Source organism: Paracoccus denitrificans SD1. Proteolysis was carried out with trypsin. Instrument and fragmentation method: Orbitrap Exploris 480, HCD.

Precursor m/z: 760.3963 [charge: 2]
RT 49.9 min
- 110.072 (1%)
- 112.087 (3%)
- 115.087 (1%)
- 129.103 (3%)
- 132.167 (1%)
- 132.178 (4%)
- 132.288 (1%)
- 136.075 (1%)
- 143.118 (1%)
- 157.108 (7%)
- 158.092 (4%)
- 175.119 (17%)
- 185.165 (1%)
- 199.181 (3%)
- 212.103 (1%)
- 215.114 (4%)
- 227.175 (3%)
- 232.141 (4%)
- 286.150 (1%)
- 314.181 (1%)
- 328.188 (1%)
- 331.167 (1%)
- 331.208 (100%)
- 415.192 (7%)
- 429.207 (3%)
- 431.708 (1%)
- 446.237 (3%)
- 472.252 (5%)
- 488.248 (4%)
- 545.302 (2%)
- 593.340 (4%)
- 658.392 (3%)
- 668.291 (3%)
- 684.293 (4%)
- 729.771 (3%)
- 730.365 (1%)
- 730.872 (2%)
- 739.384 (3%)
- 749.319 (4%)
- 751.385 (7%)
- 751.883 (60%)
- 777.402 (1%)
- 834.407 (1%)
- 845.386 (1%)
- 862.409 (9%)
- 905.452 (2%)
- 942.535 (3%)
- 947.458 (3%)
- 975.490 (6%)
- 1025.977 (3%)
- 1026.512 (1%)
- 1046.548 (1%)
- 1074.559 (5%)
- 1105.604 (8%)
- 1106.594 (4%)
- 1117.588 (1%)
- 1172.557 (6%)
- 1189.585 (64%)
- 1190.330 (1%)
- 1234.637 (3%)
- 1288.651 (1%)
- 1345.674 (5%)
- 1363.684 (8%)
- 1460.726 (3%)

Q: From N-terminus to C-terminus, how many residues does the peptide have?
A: Number of residues: 13.

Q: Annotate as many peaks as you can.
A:
112.09: immonium R-NH3
136.08: immonium Y
157.11: y1-H2O
158.09: y1-NH3
175.12: y1
199.18: int. II-CO
215.11: y2-NH3
227.18: int. II
232.14: y2
286.15: b2
314.18: y3-NH3
328.19: int. IVD
331.21: y3
415.19: b3
429.21: y4-NH3
431.71: b7++
446.24: y4
488.25: b8++
545.30: y5
658.39: y6
749.32: b6
751.39: precursor-H2O++
751.88: precursor-NH3++
834.41: a7
845.39: b7-NH3
862.41: b7
942.54: y9
975.49: b8
1074.56: b9
1105.60: y10
1172.56: b10-NH3
1189.59: b10
1234.64: y11
1288.65: b11
1345.67: b12
1363.68: y12

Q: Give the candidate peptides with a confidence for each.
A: REEYGNIIVDVGR
Match probability: 0.99

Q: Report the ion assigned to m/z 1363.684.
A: The peak at m/z 1363.684 is assigned to y12, which represents the last 12 residues (EEYGNIIVDVGR), charge 1+.

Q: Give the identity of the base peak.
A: Identity of m/z 331.208: y3 - the last 3 residues (VGR), charge 1+.

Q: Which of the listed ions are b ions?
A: b2, b3, b6, b7, b8, b9, b10, b11 and b12.